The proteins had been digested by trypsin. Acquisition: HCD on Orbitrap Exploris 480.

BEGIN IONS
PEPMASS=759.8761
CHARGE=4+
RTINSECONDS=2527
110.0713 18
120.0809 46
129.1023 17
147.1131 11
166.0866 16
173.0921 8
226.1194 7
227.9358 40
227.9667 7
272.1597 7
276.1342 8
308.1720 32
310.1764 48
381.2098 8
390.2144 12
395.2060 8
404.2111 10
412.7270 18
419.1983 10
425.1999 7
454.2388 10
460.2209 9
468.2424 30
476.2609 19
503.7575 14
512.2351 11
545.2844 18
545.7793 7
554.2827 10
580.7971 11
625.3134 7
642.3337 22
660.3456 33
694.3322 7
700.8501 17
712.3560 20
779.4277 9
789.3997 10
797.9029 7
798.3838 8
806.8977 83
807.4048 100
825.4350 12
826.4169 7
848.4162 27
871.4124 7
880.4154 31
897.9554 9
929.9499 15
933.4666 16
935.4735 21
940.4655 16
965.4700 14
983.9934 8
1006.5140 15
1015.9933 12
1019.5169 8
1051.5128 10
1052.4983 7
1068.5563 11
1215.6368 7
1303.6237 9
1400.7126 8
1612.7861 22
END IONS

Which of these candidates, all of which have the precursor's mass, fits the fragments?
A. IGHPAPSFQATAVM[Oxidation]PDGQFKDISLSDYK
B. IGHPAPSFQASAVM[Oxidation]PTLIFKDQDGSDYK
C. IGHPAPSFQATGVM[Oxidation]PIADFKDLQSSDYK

A, that is, IGHPAPSFQATAVM[Oxidation]PDGQFKDISLSDYK.

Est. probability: 99%
Explained peaks: imm H (110.0713) | imm F (120.0809) | y1-H2O (129.1023) | y1 (147.1131) | internal-AT (173.0921) | internal-TAV (272.1597) | internal-FQ (276.1342) | b3 (308.1720) | y2 (310.1764) | b8-H2O++ (395.2060) | b8++ (404.2111) | internal-TAVM[Oxidation] (419.1983) | y3 (425.1999) | internal-PSFQ (460.2209) | b9++ (468.2424) | b5 (476.2609) | b10++ (503.7575) | y4 (512.2351) | b11-H2O++ (545.2844) | b11++ (554.2827) | b12-H2O++ (580.7971) | y5 (625.3134) | b7-H2O (642.3337) | b7 (660.3456) | y6-H2O (694.3322) | y12++ (700.8501) | y6 (712.3560) | b8-H2O (789.3997) | y14-NH3++ (798.3838) | y14++ (806.8977) | b8 (807.4048) | y7 (825.4350) | y15-CH4SO++ (848.4162) | y15-H2O++ (871.4124) | y15++ (880.4154) | y16-CH4SO++ (897.9554) | y16++ (929.9499) | y17-CH4SO++ (933.4666) | b9 (935.4735) | y8 (940.4655) | y17++ (965.4700) | y18-CH4SO++ (983.9934) | b10 (1006.5140) | y18++ (1015.9933) | y19-CH4SO++ (1019.5169) | y19++ (1051.5128) | y9 (1068.5563) | y10 (1215.6368) | y12 (1400.7126) | y14 (1612.7861)